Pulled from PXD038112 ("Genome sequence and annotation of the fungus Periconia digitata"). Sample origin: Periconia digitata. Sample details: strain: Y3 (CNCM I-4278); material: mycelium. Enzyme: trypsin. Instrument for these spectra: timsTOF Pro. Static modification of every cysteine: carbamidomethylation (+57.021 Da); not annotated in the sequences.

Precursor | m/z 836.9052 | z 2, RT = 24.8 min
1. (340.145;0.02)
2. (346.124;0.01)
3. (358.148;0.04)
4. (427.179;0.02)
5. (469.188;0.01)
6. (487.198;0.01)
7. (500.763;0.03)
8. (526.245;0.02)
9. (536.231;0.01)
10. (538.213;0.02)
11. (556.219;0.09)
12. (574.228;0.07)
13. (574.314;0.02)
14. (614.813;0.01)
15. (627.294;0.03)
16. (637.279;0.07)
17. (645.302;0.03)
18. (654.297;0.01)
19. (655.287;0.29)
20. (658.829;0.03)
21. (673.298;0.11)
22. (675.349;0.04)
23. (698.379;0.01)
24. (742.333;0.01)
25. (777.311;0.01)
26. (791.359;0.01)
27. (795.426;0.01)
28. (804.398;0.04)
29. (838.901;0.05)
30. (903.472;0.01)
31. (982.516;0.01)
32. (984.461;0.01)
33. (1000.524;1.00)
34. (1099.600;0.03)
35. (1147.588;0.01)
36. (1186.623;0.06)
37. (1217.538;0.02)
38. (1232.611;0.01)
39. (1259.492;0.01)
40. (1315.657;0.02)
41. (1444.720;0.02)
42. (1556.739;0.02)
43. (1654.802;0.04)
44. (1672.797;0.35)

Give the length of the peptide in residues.
16 residues long.

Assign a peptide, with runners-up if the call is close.
EVEESVPVETADAGIK, 99%

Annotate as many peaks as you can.
1000.524 -> y10 | 655.287 -> b6-H2O | 673.298 -> b6 | 556.219 -> b5-H2O | 574.228 -> b5 | 1186.623 -> y12 | 675.349 -> y7 | 804.398 -> y8 | 1099.600 -> y11 | 500.763 -> y10 2+ | 645.302 -> a6 | 1315.657 -> y13 | 340.145 -> b3-H2O | 1444.720 -> y14 | 574.314 -> y6 | 982.516 -> y10-H2O | 469.188 -> b4-H2O | 903.472 -> y9 | 487.198 -> b4 | 346.124 -> internal EES

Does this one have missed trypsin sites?
The peptide contains none.

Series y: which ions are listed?
y6, y7, y8, y9, y10, y11, y12, y13 and y14.